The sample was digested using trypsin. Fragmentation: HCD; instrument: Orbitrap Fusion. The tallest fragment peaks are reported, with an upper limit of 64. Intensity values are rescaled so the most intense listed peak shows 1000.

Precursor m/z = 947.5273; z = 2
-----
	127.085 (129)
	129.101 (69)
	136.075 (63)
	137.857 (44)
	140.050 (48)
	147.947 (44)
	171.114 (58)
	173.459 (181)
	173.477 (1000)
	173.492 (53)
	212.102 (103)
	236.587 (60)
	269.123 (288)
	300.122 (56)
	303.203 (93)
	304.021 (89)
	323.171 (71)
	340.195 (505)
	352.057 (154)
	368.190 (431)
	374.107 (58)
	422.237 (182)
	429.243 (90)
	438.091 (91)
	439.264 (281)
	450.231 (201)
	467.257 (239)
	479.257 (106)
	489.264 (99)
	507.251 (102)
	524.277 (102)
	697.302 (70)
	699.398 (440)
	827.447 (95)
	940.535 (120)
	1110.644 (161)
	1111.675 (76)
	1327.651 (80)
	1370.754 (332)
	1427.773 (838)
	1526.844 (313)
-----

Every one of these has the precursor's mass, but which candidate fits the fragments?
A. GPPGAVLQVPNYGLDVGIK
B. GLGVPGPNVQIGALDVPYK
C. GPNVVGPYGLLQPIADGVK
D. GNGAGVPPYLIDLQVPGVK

Best fit: C
Matches (b and y ions) = 1 for A, 1 for B, 13 for C and 1 for D.

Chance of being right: 0.99
Explained peaks: 127.085: a(2), 129.101: y(1)-18, 136.075: imm Y, 212.102: internal PN, 269.123: b(3), 303.203: y(3), 340.195: a(4), 368.190: b(4), 439.264: a(5), 450.231: b(5)-17, 467.257: b(5), 489.264: y(5), 507.251: b(6)-17, 524.277: b(6), 699.398: y(7), 827.447: y(8), 940.535: y(9), 1110.644: y(11), 1370.754: y(13), 1427.773: y(14), 1526.844: y(15)